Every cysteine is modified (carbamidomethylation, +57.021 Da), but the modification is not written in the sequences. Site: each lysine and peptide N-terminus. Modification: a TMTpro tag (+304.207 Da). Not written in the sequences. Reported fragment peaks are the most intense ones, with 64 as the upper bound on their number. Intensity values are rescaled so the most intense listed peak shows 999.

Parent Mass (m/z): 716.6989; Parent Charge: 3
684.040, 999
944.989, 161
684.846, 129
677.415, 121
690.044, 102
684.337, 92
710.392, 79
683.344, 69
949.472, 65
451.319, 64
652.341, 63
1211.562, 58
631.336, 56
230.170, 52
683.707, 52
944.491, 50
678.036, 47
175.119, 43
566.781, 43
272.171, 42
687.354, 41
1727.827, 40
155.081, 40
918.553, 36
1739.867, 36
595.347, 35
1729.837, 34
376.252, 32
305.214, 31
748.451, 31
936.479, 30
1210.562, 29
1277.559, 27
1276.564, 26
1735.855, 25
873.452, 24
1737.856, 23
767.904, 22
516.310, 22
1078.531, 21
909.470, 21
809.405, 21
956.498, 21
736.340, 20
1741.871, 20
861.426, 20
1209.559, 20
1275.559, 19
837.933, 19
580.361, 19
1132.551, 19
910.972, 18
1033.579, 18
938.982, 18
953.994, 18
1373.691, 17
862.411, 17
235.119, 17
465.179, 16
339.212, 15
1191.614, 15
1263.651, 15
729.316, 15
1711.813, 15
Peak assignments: 451.319 y1 +K | 580.361 y2 +E | 677.415 y3 +P | 339.212 y3++ | 748.451 y4 +A | 918.553 y6 +GL | 1033.579 y7 +D | 595.347 y8++ +R | 710.392 y10++ +TE | 767.904 y11++ +D | 376.252 b1 +A | 729.316 b4 +AS[Phospho]D | 736.340 b11++ | 837.933 y13-H3PO4++ | 516.310 b3-H3PO4 | 631.336 b4-H3PO4 | 861.426 b6-H3PO4 | 1132.551 b8-H3PO4 | 566.781 b8-H3PO4++ | 1373.691 b11-H3PO4 | 687.354 b11-H3PO4++ | 684.040 prec-H3PO4+++ | 305.214 whole tag
Matches:
1) AAS[Phospho]DTERDGLAPEK [secure, 99%]
Mods: phosphorylation on S3 | Calculated mass: 2147.0757 Da | Error: -0.4 ppm | Intensity explained: 52%

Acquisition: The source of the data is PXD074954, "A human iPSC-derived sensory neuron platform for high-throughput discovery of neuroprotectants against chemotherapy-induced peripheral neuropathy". Sample: Homo sapiens. Experimental condition: run type: fraction series; extract: Fe-NTA phosphopeptide enrichment; fraction: 9. Proteins were proteolysed with trypsin. Note that the data were acquired on Orbitrap Ascend with HCD fragmentation.